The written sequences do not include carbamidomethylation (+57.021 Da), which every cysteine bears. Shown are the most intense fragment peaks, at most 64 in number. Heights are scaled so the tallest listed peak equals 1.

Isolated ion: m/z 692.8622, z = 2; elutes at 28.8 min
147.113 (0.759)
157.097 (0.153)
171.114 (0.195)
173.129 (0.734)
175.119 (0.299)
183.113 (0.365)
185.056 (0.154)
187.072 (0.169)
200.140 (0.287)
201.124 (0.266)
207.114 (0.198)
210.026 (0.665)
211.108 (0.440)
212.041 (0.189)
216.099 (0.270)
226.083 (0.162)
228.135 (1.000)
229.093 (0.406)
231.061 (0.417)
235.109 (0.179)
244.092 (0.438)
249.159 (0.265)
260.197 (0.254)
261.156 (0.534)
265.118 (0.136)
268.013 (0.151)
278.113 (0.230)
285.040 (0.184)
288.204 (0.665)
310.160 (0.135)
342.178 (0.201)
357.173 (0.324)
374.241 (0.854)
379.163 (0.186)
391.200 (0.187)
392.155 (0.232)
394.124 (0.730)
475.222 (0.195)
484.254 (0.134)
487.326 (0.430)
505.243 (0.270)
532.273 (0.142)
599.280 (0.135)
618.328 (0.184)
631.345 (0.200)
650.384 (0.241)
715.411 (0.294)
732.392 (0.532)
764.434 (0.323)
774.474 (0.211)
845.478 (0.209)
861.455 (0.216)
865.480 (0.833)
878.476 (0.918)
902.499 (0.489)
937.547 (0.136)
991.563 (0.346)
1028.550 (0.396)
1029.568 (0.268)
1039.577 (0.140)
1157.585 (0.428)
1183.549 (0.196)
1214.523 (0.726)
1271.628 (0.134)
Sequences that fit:
- LNEYTNYINLK | 99%
Mods: none
Matched intensity: 32%
Bonds covered: 10 of 10
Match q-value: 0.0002
Annotation: {"y1": 147.113, "a2": 200.140, "b2-17": 211.108, "b2": 228.135, "y2": 260.197, "y3": 374.241, "int YTN": 379.163, "int NYI": 391.200, "y4": 487.326, "int NYIN": 505.243, "y5": 650.384, "y6": 764.434, "y7": 865.480, "y8": 1028.550, "y9": 1157.585, "y10": 1271.628}
Another precursor seems to contribute: DDYIYNNIINK, 2+, precursor 692.84. Ions: b2 231.061, y2 261.156, b3 394.124, y6 715.411, y7 878.476, y8 991.563

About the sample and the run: Conditions of this sample: organism: Plasmodium falciparum; strain: NF54; extract: streptavidin pull-down of biotinylated proteins; method: nanoLC-MS/MS Orbitrap Exploris 480 DDA positive mode. Enzyme used for proteolysis: trypsin. These are HCD spectra.